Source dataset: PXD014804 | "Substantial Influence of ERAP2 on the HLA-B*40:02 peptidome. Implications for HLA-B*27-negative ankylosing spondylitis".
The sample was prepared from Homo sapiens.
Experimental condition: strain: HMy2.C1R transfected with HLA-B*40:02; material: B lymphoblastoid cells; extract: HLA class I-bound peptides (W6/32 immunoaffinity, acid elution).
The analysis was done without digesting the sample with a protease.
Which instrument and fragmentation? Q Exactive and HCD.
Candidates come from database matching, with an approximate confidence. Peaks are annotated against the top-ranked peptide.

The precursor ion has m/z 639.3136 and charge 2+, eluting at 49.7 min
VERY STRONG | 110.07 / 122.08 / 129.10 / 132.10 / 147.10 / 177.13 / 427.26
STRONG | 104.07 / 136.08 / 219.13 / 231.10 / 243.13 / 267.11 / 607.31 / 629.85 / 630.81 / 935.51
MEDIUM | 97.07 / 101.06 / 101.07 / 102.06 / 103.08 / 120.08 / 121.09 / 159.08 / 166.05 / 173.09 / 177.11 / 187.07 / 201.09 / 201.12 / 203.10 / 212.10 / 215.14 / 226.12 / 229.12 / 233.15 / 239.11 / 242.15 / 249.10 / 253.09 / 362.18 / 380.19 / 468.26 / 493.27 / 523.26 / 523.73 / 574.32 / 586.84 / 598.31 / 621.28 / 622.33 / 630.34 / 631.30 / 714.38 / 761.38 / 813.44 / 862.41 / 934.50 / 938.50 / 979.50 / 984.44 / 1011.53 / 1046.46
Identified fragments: 102.06 E immonium | 110.07 H immonium | 120.08 F immonium | 239.11 a2 | 249.10 b2-H2O | 267.11 b2 | 362.18 b3-H2O | 380.19 b3 | 493.27 b4 | 607.31 precursor-CH4SO²⁺ | 630.81 precursor-NH3²⁺ | 984.44 b8 | 1011.53 y8
Best candidate: HEILEM[Oxidation]TNKF
Match confidence: 90%
Close rivals: none close
Modifications: oxidation on M6 | Molecular formula: C56H88N14O18S | Matched intensity: 19% | Protein match: Eukaryotic initiation factor 4A-III (EIF4A3, P38919) | Order not fixed by the main ion series: H1-E2, E5-N8, K9-F10